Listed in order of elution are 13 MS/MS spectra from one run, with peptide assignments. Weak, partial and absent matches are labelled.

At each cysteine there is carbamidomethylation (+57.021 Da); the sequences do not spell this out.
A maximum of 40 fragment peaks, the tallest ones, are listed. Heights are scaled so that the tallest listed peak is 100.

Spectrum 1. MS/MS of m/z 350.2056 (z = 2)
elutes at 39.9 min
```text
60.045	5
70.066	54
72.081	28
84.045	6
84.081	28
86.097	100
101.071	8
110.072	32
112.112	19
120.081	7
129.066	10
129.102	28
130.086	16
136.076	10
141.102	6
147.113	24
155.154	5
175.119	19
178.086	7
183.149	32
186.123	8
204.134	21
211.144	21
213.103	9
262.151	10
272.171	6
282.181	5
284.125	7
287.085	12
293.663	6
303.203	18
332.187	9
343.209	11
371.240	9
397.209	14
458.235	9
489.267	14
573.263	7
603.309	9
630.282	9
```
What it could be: {"[Delta:H(2)C(2)]-LAADVGK": "85%", "anything else": "15%"}
Fragment ions:
72.081 immonium V
84.081 immonium K-NH3
86.097 immonium L/I
112.112 a1
129.102 y1-H2O
130.086 y1-NH3
147.113 y1
183.149 a2
186.123 y2-H2O
204.134 y2
211.144 b2
282.181 b3
303.203 y3
397.209 b4
489.267 y5

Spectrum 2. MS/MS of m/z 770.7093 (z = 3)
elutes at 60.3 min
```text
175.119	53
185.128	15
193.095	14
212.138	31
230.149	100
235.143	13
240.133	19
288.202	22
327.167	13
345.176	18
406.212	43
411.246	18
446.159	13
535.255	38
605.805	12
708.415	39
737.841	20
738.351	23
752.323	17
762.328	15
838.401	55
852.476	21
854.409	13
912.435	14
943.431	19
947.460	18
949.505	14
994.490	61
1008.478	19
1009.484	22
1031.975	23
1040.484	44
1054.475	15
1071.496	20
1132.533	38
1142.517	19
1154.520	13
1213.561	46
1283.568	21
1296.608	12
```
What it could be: {"TKN[Deamidated]GLSPLHM[Oxidation]AAQGDHVECVK isolated at M+1": "90%"}
Protein: Ankyrin-2 (Ank2, Q8C8R3)
Fragment ions:
212.138 b2-H2O
230.149 b2
327.167 b3-H2O
345.176 b3
406.212 y3
535.255 y4
838.401 b16^2
854.409 y15^2
943.431 y8
949.505 b9
1008.478 y19-CH4SO^2
1031.975 y19-NH3^2
1040.484 y19^2
1054.475 y9-NH3
1071.496 y9
1142.517 y10
1213.561 y11
1296.608 y12-CH4SO

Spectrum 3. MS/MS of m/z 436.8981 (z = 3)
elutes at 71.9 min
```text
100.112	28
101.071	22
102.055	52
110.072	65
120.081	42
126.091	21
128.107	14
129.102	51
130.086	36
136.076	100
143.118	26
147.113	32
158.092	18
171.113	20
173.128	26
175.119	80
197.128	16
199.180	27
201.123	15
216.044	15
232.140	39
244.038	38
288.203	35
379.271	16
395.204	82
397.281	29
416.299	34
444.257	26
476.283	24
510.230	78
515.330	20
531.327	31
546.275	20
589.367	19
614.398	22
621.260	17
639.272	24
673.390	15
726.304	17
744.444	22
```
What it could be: {"[Acetyl]-KLLVSSEDYGR": "80%", "anything else": "20%"}
Fragment ions:
102.055 immonium E
136.076 immonium Y
143.118 a1
158.092 y1-NH3
171.113 b1
175.119 y1
232.140 y2
379.271 b3-H2O
395.204 y3
397.281 b3
510.230 y4
621.260 y5-H2O
639.272 y5
726.304 y6

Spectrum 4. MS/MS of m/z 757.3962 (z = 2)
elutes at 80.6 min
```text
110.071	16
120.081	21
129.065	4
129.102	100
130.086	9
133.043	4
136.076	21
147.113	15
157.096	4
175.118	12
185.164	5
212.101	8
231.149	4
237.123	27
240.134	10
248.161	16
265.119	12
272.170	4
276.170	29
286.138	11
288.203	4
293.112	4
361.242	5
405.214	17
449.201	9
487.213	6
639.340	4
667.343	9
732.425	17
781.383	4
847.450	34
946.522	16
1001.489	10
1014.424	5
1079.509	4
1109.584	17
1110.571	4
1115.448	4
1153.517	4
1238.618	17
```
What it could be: {"FKEYVN[Deamidated]GSNLITK": "95%"}
Protein: SLIT-ROBO Rho GTPase-activating protein 3 (Srgap3, Q812A2)
Fragment ions:
120.081 immonium F
129.102 y1-H2O
130.086 y1-NH3
136.076 immonium Y
147.113 y1
248.161 y2
265.119 int EY-CO
276.170 b2
293.112 int EY
361.242 y3
405.214 b3
667.343 b5
732.425 y7
847.450 y8
946.522 y9
1109.584 y10
1238.618 y11

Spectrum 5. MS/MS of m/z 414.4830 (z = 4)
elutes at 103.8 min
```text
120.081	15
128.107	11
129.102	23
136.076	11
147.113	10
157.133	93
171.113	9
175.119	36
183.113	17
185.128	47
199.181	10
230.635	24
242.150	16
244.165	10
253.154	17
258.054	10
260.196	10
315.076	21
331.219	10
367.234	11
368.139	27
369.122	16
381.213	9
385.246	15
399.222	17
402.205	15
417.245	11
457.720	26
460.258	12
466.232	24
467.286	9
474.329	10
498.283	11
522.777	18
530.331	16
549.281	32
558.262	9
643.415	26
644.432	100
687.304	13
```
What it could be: {"[Acetyl]-LKDVLLQVEDERR": "90%"}
Protein: Myosin-9 (Myh9, Q8VDD5)
Fragment ions:
128.107 a1
175.119 y1
230.635 y3^2
331.219 y2
381.213 b3-H2O
399.222 b3
402.205 y6^2
457.720 y7-NH3^2
460.258 y3
466.232 y7^2
467.286 b8-H2O^2
522.777 y8^2
558.262 y4-NH3
687.304 y5-NH3

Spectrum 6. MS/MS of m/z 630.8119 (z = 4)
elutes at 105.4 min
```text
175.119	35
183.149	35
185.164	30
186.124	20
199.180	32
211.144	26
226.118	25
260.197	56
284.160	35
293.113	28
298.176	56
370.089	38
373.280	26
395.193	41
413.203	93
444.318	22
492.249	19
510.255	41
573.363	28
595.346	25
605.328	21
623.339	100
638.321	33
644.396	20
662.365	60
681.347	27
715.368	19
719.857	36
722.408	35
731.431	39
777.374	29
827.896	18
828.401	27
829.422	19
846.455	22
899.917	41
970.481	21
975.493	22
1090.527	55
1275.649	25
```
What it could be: {"[Delta:H(2)C(2)]-EKEPIVGSTDYGKDEDSAEALLK": "90%"}
Protein: Spectrin alpha chain, non-erythrocytic 1 (Sptan1, P16546)
Fragment ions:
183.149 int PI-CO
186.124 int GK
211.144 int PI
260.197 y2
284.160 b2
373.280 y3
395.193 b3-H2O
413.203 b3
444.318 y4
492.249 b4-H2O
510.255 b4
573.363 y5
595.346 a5
605.328 b5-H2O
623.339 b5
638.321 y12^2
644.396 y6
719.857 y13^2
722.408 b6
731.431 y7
777.374 y14^2
827.896 y15^2
828.401 y15^2 iso1
829.422 y8-NH3
846.455 y8
899.917 y17^2
975.493 y9
1090.527 y10
1275.649 y12

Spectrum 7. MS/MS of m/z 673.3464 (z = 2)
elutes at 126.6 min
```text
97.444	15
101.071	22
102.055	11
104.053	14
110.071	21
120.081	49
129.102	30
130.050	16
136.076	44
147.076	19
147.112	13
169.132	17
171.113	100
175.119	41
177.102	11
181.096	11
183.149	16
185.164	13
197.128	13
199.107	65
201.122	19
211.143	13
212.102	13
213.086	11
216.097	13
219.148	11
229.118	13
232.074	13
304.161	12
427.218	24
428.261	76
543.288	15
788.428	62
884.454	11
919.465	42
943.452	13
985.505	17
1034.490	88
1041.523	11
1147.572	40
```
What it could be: {"[Acetyl]-GVIDMGNSLIER": "70%", "anything else": "30%"}
Fragment ions:
102.055 immonium E
104.053 immonium M
171.113 a2
175.119 y1
181.096 b2-H2O
199.107 b2
201.122 int SL
229.118 int ID
304.161 y2
427.218 b4
788.428 y7
919.465 y8
1034.490 y9
1147.572 y10

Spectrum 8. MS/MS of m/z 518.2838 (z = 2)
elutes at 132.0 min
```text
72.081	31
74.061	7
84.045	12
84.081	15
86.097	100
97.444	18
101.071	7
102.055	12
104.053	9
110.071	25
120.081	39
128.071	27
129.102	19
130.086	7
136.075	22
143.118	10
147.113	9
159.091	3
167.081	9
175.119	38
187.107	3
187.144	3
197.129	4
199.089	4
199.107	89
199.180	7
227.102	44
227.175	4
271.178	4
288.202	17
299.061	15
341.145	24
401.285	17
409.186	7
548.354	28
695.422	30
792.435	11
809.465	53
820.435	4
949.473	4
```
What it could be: {"[Delta:H(2)C(2)]-AENFFILR": "85%", "anything else": "15%"}
Protein: Actin-related protein 2/3 complex subunit 4 (Arpc4, P59999)
Fragment ions:
84.045 immonium E-H2O
86.097 immonium L/I
102.055 immonium E
120.081 immonium F
175.119 y1
199.107 a2
199.180 int IL-CO
227.102 b2
227.175 int IL
271.178 y2-NH3
288.202 y2
341.145 b3
401.285 y3
409.186 int NFF
548.354 y4
695.422 y5
792.435 y6-NH3
809.465 y6

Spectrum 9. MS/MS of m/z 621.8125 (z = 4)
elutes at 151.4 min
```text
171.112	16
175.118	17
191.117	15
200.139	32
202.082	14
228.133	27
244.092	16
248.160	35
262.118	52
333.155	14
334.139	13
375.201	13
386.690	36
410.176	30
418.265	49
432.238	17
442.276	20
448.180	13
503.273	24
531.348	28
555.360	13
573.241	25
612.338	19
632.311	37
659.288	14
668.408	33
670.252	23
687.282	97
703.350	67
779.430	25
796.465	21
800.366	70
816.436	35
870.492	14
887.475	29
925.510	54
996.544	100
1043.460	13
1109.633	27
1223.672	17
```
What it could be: {"SNAHYNLQN[Deamidated]AFNLAEQHLGLTK": "70%", "SNAHYNLQ[Deamidated]NAFNLAEQHLGLTK": "30%"}
Protein: Spectrin beta chain, non-erythrocytic 1 (Sptbn1, Q62261)
Fragment ions, assuming the first:
171.112 int LG
200.139 int NL-CO
202.082 b2
228.133 int NL
244.092 int QN[Deamidated]
248.160 y2
262.118 int FN
333.155 int AFN
334.139 int N[Deamidated]AF
375.201 int FNL
410.176 b4
418.265 y4
448.180 int N[Deamidated]AFN
531.348 y5
573.241 b5
612.338 y11^2
659.288 a6
668.408 y6
670.252 b6-NH3
687.282 b6
796.465 y7
800.366 b7
925.510 y8
996.544 y9
1043.460 b9
1109.633 y10
1223.672 y11

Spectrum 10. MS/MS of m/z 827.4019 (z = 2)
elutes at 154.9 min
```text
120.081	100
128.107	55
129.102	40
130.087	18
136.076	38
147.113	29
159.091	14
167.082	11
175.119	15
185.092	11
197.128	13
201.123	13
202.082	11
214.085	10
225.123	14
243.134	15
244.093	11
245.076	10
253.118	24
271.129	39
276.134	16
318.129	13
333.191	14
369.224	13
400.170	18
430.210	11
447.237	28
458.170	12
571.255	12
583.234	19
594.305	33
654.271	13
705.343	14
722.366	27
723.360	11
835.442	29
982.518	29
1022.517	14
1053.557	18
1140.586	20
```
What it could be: {"[Acetyl]-LDENSAFLQFNWK": "85%", "anything else": "15%"}
Protein: Spectrin alpha chain, non-erythrocytic 1 (Sptan1, P16546)
Fragment ions:
120.081 immonium F
128.107 a1
129.102 y1-H2O
130.087 y1-NH3
147.113 y1
159.091 immonium W
202.082 int NS
243.134 a2
244.093 int EN
245.076 int DE
253.118 b2-H2O
271.129 b2
276.134 int QF
333.191 y2
400.170 b3
430.210 y3-NH3
447.237 y3
583.234 b5-H2O
594.305 y4
654.271 b6-H2O
705.343 y5-NH3
722.366 y5
835.442 y6
982.518 y7
1053.557 y8
1140.586 y9

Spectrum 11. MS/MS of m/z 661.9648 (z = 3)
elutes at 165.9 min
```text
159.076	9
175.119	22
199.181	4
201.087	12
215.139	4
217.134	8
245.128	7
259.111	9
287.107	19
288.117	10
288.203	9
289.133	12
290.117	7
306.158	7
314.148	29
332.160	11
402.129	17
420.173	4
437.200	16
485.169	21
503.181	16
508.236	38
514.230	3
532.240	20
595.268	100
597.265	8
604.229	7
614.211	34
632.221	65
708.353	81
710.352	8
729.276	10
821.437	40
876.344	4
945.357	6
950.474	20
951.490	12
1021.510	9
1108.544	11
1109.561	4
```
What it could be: {"[Delta:H(2)C(2)]-MEDTEPFSAELLSAMMR": "90%"}
Protein: Guanine nucleotide-binding protein G(o) subunit alpha (Gnao1, P18872)
Fragment ions:
159.076 int SA
175.119 y1
201.087 int AE
217.134 int PF-CO
245.128 int PF
259.111 a2
287.107 b2
288.117 int SAE
289.133 y2-NH3
290.117 int SAM
306.158 y2
314.148 int PFS-H2O
332.160 int PFS
402.129 b3
420.173 y3-NH3
437.200 y3
485.169 b4-H2O
503.181 b4
508.236 y4
532.240 int PFSAE
595.268 y5
604.229 a5
614.211 b5-H2O
632.221 b5
708.353 y6
729.276 b6
821.437 y7
876.344 b7
945.357 b8-H2O
950.474 y8
1021.510 y9
1108.544 y10

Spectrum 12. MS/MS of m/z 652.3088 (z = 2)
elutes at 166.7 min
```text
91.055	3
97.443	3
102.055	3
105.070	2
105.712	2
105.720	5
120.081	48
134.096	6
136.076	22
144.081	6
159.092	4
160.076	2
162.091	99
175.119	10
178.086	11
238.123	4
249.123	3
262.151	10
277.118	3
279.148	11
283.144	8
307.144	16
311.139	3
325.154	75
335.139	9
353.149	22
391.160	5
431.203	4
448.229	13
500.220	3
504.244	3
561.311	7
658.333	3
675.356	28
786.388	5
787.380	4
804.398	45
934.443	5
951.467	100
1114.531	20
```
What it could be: {"[Acetyl]-FYFENLWSR": "85%", "anything else": "15%"}
Protein: Calcium/calmodulin-dependent protein kinase type II subunit alpha (Camk2a, P11798)
Fragment ions:
102.055 immonium E
120.081 immonium F
136.076 immonium Y
159.092 immonium W
162.091 a1
175.119 y1
249.123 int FE-CO
262.151 y2
277.118 int FE
283.144 int YF-CO
311.139 int YF
325.154 a2
335.139 b2-H2O
353.149 b2
391.160 int FEN
431.203 y3-NH3
448.229 y3
500.220 b3
504.244 int FENL
561.311 y4
658.333 y5-NH3
675.356 y5
786.388 y6-H2O
804.398 y6
934.443 y7-NH3
951.467 y7
1114.531 y8

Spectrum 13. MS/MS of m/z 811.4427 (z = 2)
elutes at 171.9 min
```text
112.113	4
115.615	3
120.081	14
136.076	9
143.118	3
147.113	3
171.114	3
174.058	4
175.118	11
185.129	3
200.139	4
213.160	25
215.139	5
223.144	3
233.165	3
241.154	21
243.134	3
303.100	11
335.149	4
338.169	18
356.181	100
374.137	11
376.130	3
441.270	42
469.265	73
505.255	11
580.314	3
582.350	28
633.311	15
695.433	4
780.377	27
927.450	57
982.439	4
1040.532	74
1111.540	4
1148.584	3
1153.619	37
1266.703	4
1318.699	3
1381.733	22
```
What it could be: {"[Delta:H(2)C(2)]-ITDIIIFFQAVCR": "85%", "anything else": "15%"}
Protein: Myosin-10 (Myh10, Q61879)
Fragment ions:
112.113 a1
120.081 immonium F
143.118 int AV-CO
171.114 int AV
175.118 y1
213.160 a2
223.144 b2-H2O
241.154 b2
335.149 y2
338.169 b3-H2O
356.181 b3
441.270 a4
469.265 b4
505.255 y4
582.350 b5
633.311 y5
695.433 b6
780.377 y6
927.450 y7
1040.532 y8
1153.619 y9
1266.703 y10
1381.733 y11

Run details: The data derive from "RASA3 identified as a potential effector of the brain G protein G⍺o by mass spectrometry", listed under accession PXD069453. The sample originates from Mus musculus. Whole brain lysate pretreated with GDP or GTPγS; anti-Gαo or control IgG crosslinked-bead IP; short SDS-PAGE gel plug, in-gel trypsin digestion; nanoACQUITY UPLC C18, Q Exactive Plus DDA HCD. The sample: material: whole brain lysate immunoprecipitate; treatment: anti-Gαo IP, GDP; dose: 100 µM nucleotide; extract: gel plug in-gel tryptic digest. The proteins underwent trypsin digestion. Peptides were fragmented with HCD and the spectra were recorded on Q Exactive Plus.